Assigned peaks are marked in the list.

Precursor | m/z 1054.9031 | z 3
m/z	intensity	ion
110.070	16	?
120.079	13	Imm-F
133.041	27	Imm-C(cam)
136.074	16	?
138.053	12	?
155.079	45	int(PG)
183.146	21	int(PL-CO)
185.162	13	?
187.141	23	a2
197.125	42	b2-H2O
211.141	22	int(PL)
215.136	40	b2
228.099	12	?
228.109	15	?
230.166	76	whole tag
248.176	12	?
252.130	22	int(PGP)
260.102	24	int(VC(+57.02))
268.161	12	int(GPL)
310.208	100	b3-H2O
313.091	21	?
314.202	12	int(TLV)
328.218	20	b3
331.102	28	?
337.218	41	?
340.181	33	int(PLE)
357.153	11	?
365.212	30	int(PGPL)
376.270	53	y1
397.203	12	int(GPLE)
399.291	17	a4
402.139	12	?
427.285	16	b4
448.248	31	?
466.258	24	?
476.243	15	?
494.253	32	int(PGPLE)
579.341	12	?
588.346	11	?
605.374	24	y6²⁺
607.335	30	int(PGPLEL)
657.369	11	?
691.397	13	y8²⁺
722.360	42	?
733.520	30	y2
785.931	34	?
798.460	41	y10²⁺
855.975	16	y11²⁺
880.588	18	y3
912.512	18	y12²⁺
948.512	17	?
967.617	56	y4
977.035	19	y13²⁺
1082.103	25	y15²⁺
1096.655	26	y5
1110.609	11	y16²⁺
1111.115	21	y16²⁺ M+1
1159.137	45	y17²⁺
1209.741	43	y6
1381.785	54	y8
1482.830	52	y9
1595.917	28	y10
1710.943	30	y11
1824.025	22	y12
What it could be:
#1 LTLVC(+57.02)STAPGPLELDLTGDLESFK(+229.16)K(+229.16) - very strong, 99%
PTMs: carbamidomethylation on C5, a TMT 6/10/11-plex tag on K24 and a TMT 6/10/11-plex tag on K25; Chemical formula: C136[13C]8H238N30[15N]2O44S; Calculated mass: 3161.7299 Da; Mass error: -13.4 ppm; Share of listed intensity explained: 76%; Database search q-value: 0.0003; Source protein: Rho GDP-dissociation inhibitor 1 (Arhgdia, Q99PT1); Neutral mass: 3161.687 Da; Order taken from the database: L1-T2, C5-A8, P11-L12, G18-D19

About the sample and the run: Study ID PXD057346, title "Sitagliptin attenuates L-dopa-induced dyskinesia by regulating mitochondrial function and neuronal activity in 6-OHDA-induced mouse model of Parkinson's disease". In terms of species, the sample is from Mus musculus. Experimental condition: run type: fraction series; material: striatum; mixed conditions: vehicle + L-dopa and sitagliptin + L-dopa; fraction: fraction 07. Protein cleavage by trypsin. Spectra were acquired by HCD fragmentation; the instrument was Orbitrap Exploris 240.